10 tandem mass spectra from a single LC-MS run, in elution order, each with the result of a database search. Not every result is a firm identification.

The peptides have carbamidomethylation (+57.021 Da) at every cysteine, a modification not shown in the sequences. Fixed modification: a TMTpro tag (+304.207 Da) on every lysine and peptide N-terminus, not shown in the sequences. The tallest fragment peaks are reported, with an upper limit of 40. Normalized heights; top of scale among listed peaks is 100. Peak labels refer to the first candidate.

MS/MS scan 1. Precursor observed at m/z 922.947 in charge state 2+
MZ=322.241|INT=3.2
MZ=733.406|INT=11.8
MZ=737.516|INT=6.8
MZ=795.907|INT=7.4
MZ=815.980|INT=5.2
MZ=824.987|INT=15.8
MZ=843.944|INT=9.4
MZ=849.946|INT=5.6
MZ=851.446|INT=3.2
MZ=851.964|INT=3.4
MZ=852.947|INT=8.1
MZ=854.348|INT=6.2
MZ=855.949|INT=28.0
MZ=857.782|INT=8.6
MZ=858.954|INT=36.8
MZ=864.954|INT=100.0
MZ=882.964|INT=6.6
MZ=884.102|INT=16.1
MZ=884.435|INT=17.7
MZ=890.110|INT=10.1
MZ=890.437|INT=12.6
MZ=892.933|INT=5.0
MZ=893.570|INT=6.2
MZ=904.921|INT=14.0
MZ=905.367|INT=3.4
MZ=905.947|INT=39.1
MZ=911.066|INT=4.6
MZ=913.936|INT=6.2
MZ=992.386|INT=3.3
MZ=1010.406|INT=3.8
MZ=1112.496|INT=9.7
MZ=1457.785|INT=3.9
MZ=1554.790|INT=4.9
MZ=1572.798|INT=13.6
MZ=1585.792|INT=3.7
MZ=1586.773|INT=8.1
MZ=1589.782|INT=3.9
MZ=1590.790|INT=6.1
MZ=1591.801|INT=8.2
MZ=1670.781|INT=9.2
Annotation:
854.348 y8
737.516 b1 +K
1670.781 b10
1010.406 y10-H3PO4
893.570 b3-H3PO4
1457.785 b9-H3PO4
1572.798 b10-H3PO4
913.936 prec-H2O++
Match: KSS[+79.9663]SSSSSEDR 0.60; or KS[+79.9663]SSSSSSEDR 0.30
The peaks do not settle the modification site.
Neutral mass: 1843.879 Da

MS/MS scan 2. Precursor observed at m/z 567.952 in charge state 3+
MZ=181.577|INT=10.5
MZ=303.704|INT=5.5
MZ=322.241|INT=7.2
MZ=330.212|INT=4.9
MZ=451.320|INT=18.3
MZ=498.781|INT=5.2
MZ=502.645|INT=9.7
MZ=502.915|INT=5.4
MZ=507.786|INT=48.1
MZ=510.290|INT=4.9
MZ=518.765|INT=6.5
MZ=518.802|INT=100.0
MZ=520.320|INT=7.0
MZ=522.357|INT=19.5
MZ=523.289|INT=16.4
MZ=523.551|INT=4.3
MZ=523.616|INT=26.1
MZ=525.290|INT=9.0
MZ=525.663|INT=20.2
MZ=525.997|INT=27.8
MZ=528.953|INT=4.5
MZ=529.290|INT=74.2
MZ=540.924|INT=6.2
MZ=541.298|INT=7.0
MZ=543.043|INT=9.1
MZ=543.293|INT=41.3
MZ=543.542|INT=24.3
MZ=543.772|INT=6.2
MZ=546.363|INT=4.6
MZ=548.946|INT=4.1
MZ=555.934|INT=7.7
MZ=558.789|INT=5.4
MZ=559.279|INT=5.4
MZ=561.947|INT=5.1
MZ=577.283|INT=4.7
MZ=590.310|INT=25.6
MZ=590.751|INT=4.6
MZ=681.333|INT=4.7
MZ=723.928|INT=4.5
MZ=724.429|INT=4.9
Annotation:
451.320 y1 +K
522.357 y2 +A
330.212 y3++ +H
507.786 y7++
590.751 b8++
498.781 y7-H2O++
590.310 b3-H3PO4
577.283 b9-H3PO4++
561.947 prec-H2O+++
Match: ESS[+79.9663]PSNGHAK 0.70; or ES[+79.9663]SPSNGHAK 0.15
The peaks do not settle the modification site.
Neutral mass: 1700.834 Da

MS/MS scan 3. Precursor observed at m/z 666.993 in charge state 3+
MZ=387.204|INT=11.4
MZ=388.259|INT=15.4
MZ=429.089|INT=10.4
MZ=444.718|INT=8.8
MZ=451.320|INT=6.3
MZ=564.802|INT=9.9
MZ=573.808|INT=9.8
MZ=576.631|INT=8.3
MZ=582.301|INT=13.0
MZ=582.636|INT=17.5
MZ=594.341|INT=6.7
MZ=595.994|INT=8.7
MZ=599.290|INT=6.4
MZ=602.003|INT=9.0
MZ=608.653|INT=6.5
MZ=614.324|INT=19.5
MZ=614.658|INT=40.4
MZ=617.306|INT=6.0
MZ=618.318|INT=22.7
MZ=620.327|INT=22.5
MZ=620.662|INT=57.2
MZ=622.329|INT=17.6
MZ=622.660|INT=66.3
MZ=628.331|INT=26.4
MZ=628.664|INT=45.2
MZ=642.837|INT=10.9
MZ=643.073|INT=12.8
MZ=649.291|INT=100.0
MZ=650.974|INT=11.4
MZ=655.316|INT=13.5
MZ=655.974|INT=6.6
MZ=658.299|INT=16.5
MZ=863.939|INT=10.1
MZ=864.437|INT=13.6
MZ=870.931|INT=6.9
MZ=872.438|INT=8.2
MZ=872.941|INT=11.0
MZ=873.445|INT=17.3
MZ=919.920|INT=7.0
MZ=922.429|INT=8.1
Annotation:
617.306 y6
387.204 y7++ +R
444.718 y8++ +D
599.290 y6-H2O
564.802 b8-H3PO4++
863.939 b14-H3PO4++
864.437 b14-H3PO4++ isotope
Match: S[+79.9663]PRISGEDRSSPGNR 0.70; or SPRIS[+79.9663]GEDRSSPGNR 0.20
The peaks do not settle the modification site.
Neutral mass: 1997.957 Da

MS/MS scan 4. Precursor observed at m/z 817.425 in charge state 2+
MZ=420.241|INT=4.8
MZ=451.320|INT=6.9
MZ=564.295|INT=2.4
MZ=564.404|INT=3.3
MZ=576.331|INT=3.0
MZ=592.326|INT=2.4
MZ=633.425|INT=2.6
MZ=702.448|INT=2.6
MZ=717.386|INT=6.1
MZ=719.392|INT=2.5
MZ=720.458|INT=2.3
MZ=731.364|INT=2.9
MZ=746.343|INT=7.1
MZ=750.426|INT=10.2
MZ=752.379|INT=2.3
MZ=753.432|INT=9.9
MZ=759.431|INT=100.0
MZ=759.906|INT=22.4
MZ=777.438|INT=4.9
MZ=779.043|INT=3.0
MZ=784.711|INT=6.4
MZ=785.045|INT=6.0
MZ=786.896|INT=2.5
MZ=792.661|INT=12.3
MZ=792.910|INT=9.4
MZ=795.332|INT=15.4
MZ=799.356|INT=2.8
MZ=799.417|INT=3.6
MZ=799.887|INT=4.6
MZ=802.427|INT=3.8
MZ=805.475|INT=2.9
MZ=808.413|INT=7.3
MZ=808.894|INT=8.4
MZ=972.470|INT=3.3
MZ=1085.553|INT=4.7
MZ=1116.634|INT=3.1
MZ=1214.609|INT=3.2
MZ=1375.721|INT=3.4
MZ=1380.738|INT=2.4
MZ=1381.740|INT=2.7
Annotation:
451.320 y1 +K
564.404 y2 +L
1214.609 y8
420.241 b1 +D
592.326 b3 +TA
633.425 y3-H3PO4
720.458 y4-H3PO4
1116.634 y8-H3PO4
972.470 b7-H3PO4
1085.553 b8-H3PO4
808.413 prec-H2O++
Match: DTASHSS[+79.9663]LK 0.55; or DTASHS[+79.9663]SLK 0.30
The peaks do not settle the modification site.
Neutral mass: 1632.835 Da

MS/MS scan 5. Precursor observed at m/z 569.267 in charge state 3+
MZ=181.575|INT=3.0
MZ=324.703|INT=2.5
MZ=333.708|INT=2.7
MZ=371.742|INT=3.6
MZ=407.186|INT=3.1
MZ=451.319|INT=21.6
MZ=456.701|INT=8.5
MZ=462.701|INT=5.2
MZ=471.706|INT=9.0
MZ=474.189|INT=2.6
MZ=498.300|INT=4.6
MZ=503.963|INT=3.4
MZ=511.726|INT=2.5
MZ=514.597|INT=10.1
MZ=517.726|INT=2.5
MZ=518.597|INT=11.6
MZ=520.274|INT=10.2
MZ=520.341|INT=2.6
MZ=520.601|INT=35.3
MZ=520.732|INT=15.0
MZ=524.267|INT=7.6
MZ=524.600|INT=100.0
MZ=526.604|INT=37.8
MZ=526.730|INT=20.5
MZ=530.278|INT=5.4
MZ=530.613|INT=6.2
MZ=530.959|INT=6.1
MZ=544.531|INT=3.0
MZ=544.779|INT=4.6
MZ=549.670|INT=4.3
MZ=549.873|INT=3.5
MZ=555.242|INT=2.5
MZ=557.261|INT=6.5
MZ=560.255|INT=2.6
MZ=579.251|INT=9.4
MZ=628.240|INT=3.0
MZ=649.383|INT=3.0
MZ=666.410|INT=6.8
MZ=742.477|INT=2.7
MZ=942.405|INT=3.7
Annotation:
451.319 y1 +K
666.410 y4 +GAS
333.708 y4++
520.341 y2-H2O
649.383 y4-NH3
324.703 y4-H2O++
942.405 b5-H3PO4
Match: CQS[+79.9663]S[+79.9663]LGASK 0.90
Cleavages seen: 2 of 8
Neutral mass: 1704.779 Da

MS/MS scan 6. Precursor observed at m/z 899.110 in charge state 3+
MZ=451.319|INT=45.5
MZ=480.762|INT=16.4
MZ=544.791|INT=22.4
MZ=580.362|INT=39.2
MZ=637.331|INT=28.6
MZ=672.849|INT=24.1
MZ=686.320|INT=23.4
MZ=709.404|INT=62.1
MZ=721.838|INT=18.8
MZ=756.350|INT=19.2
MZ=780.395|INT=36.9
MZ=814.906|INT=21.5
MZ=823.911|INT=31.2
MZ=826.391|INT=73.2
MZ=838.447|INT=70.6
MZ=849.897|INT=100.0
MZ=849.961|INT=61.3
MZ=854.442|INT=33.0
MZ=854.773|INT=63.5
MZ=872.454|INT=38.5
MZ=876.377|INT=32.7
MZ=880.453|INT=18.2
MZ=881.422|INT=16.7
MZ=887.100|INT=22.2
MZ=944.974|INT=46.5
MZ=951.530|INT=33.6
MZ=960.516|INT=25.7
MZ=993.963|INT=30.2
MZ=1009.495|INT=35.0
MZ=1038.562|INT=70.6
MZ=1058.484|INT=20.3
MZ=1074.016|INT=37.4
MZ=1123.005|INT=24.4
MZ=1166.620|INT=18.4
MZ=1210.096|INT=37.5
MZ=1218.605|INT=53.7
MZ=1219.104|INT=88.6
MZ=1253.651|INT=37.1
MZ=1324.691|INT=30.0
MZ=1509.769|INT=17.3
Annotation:
451.319 y1 +K
580.362 y2 +E
709.404 y3 +E
838.447 y4 +E
951.530 y5 +L
1038.562 y6 +S
1166.620 y7 +Q
1253.651 y8 +S
1324.691 y9 +A
1509.769 y11 +GQ
1058.484 b6
686.320 b9++ +QGQ
721.838 b10++ +A
993.963 b15++
1123.005 b17++ +EE
960.516 b6-H3PO4
480.762 b6-H3PO4++
544.791 b7-H3PO4++
637.331 b9-H3PO4++
672.849 b10-H3PO4++
756.350 b11-H2O++
780.395 b12-H3PO4++
823.911 b13-H3PO4++
880.453 b14-H3PO4++
944.974 b15-H3PO4++
1009.495 b16-H3PO4++
1074.016 b17-H3PO4++
Match: S[+79.9663]QRTNSQGQASQSLEEEK 0.45; or SQRTNS[+79.9663]QGQASQSLEEEK 0.40; or SQRT[+79.9663]NSQGQASQSLEEEK 0.10
The peaks do not settle the modification site.
Neutral mass: 2694.308 Da

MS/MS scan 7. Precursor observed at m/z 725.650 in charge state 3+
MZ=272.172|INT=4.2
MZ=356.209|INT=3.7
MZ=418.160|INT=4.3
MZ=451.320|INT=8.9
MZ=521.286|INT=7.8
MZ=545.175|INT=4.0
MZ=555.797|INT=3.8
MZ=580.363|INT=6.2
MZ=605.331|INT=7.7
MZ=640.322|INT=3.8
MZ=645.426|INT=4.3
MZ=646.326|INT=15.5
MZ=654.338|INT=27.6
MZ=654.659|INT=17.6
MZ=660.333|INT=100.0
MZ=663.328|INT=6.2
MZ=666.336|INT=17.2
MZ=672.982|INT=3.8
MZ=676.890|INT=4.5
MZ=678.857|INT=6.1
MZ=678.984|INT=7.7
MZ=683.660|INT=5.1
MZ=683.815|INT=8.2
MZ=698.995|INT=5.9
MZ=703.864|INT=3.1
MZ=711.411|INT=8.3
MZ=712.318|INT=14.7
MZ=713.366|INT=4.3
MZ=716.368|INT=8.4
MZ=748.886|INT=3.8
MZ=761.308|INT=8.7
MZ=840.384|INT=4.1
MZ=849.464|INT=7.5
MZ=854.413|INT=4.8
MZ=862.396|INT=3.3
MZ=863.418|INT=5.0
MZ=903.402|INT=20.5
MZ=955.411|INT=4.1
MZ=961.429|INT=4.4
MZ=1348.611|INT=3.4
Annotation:
272.172 y2 +PR
761.308 y10++
654.338 b3 +SFD
703.864 b8++
712.318 y10-H3PO4++
903.402 b11-H3PO4++
Match: SFDYNYRRS[+79.9663]YS[+79.9663]PR 0.60; or SFDYNYRRSY[+79.9663]S[+79.9663]PR 0.10; or SFDY[+79.9663]NYRRSYS[+79.9663]PR 0.10; or SFDYNY[+79.9663]RRSYS[+79.9663]PR 0.05
The peaks do not settle the modification site.
Neutral mass: 2173.928 Da

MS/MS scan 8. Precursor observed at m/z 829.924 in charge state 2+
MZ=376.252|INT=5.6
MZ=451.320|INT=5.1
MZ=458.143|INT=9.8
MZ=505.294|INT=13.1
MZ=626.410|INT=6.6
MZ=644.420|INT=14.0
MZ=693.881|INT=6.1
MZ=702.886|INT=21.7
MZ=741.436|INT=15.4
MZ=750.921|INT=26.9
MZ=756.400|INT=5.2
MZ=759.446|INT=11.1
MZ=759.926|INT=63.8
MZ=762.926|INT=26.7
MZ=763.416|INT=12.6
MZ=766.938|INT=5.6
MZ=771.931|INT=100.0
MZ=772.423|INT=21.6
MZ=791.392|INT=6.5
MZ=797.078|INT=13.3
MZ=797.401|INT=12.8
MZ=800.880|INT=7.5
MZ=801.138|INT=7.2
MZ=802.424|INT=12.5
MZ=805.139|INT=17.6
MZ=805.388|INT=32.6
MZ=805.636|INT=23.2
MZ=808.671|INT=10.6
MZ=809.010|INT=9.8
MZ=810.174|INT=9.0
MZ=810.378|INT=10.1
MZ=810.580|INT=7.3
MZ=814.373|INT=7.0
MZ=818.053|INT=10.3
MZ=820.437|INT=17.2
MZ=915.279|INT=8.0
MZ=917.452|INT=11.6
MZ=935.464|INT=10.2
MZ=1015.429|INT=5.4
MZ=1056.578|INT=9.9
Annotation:
644.420 y5
759.446 y6 +D
376.252 b1 +A
505.294 b2 +E
1015.429 b6
626.410 y5-H2O
741.436 y6-H2O
1056.578 y9-H3PO4
802.424 b5-H3PO4
917.452 b6-H3PO4
693.881 b10-H3PO4++
Match: AES[+79.9663]LDDRILSR 0.55; or AESLDDRILS[+79.9663]R 0.40
The peaks do not settle the modification site.
Neutral mass: 1657.833 Da

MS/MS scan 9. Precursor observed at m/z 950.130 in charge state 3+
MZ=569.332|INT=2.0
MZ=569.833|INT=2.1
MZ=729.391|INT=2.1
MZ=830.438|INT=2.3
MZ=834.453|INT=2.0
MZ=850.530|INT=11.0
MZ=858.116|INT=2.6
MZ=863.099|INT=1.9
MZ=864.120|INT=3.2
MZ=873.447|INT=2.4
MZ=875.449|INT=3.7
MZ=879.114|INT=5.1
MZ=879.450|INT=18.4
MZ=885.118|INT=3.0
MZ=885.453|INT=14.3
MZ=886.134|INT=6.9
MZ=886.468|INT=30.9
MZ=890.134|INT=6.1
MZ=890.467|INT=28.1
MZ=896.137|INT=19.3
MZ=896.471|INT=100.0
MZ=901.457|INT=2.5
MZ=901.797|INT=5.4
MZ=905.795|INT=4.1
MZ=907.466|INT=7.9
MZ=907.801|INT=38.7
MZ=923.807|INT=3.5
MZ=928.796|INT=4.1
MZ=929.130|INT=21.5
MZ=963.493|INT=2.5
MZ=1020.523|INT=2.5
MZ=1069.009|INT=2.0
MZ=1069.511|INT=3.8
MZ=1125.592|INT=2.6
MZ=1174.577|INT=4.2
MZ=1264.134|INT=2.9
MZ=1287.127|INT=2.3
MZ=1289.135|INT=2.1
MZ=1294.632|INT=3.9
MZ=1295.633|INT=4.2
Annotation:
569.332 y10++
834.453 b5
963.493 b6 +E
1294.632 b9 +TTE
1069.009 b15++
928.796 prec-CH4SO+++
569.833 y10++ isotope
1069.511 b15++ isotope
1295.633 b9 isotope
Match: TGLEEETTEYSS[+79.9663]IRRPLPAAM[+15.9949]P 0.25; or TGLEEETTEYS[+79.9663]SIRRPLPAAM[+15.9949]P 0.20; or TGLEEETTEY[+79.9663]SSIRRPLPAAM[+15.9949]P 0.05
The peaks do not settle the modification site.
Neutral mass: 2847.368 Da

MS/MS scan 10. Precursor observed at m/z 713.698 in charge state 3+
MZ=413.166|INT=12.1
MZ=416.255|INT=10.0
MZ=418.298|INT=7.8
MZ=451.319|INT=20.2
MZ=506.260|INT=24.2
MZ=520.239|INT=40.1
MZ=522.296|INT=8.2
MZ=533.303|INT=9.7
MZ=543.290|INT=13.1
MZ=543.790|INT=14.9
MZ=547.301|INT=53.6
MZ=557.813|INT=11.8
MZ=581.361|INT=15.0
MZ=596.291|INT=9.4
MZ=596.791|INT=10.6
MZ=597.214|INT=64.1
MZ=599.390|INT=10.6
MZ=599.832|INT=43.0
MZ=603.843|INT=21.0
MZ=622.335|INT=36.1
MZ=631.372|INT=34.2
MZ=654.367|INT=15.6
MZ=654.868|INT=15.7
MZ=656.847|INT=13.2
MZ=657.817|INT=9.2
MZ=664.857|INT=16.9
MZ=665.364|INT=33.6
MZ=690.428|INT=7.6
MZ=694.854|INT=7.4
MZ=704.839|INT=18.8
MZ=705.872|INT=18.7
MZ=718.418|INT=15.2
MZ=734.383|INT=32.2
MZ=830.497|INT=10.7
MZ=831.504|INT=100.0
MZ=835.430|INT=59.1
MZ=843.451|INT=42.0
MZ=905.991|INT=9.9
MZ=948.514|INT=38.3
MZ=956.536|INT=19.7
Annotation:
734.383 y6
835.430 y7 +T
948.514 y8 +I
543.290 y9++ +H
599.832 y10++ +L
705.872 y12++ +PD
596.291 b8++
631.372 b4-H3PO4
843.451 b6-H3PO4
956.536 b7-H3PO4
547.301 b8-H3PO4++
603.843 b9-H3PO4++
654.367 b10-H3PO4++
543.790 y9++ isotope
596.791 b8++ isotope
654.868 b10-H3PO4++ isotope
Match: SAVS[+79.9663]PDLHITPIYEGR 0.85
Cleavages seen: 6 of 15
Neutral mass: 2138.072 Da

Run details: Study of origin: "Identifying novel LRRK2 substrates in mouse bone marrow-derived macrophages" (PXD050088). Taxonomy: Mus musculus. The study asks how the Parkinson's disease-linked LRRK2 G2019S variant, and a kinase-dead D1994A mutant, change LRRK2 substrate phosphorylation in mouse bone marrow-derived macrophages after lysosomal damage. Wild-type and mutant macrophages, untreated or treated with LLOMe, were compared by TMTpro 16-plex proteomics and phosphoproteomics with four replicates per condition. Sample details: material: bone marrow-derived macrophages. The digesting enzyme was trypsin. The mass spectrometer used was Orbitrap Eclipse, with CID as the fragmentation method.